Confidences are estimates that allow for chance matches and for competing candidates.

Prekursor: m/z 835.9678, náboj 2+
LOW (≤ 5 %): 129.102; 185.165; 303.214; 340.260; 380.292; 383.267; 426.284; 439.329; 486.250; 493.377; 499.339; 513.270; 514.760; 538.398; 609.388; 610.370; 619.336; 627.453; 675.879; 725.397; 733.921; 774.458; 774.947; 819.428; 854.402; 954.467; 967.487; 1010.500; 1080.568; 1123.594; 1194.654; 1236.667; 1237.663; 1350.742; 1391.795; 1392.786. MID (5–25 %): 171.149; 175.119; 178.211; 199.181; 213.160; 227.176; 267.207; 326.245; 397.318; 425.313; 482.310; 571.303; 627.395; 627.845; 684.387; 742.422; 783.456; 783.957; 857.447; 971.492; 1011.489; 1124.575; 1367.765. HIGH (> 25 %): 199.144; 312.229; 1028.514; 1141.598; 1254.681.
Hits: unknown
Observed mass: 1669.921 Da

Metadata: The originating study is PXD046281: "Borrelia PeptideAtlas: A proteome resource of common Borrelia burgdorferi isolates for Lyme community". Taxon: Borreliella burgdorferi. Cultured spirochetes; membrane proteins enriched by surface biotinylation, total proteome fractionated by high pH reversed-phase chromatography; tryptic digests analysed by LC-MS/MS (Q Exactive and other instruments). Sample details: run type: fraction series; strain: B31-5A4; extract: total proteome, high pH reversed-phase fractionation; fraction: fraction 13.